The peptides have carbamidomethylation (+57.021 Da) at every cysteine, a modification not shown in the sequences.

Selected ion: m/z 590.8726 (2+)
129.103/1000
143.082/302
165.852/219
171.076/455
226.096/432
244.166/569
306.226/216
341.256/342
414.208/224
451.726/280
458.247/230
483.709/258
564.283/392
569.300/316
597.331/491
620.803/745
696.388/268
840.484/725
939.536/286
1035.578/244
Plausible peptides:
1. KIVPEEKIPK [90%]
PTMs: none
Molecular formula: C55H97N13O15
Precursor mass error: +6.7 ppm
Explained intensity: 36%
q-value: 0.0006
Organism: Pogona vitticeps
Measured neutral mass: 1179.731 Da
Assignments:
- 244.166: y2
- 840.484: y7
- 341.256: b3
- 696.388: b6
- 129.103: y1-H2O

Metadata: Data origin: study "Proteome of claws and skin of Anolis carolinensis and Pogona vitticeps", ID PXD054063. Species listed for the study: Anolis carolinensis and Pogona vitticeps. Sample conditions: material: back skin. Protein cleavage by trypsin. Which instrument and fragmentation? Orbitrap Exploris 480 and HCD.